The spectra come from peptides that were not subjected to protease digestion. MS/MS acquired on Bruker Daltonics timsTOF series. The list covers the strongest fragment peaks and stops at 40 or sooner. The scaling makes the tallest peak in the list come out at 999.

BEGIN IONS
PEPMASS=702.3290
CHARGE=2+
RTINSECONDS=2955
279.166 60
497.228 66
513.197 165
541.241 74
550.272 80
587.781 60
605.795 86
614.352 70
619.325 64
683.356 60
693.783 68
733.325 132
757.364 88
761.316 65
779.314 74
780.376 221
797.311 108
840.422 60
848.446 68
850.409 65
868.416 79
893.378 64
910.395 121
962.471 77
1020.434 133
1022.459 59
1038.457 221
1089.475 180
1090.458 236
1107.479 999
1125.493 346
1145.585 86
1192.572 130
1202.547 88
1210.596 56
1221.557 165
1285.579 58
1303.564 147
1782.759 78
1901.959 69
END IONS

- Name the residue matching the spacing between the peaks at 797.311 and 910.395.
  The match is leucine or isoleucine (L/I): gap 113.084, residue mass 113.084.

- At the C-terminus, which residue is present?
  Phenylalanine, symbol F.

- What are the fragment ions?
  279.166  y2 +LF
1145.585  y9
797.311  b6
910.395  b7 +L
1038.457  b8 +Q
1125.493  b9 +S
779.314  b6-H2O
893.378  b7-NH3
1020.434  b8-H2O
1107.479  b9-H2O
1221.557  b10-NH3

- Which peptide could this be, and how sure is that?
  1. EENWTHLQSLF [0.99]

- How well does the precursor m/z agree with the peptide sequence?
  The computed m/z is 702.3331; the error is therefore -5.9 ppm.

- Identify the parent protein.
  WD repeat-containing protein 36 (WDR36, Q8NI36), residues 870 to 880.

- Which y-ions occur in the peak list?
  y2 and y9.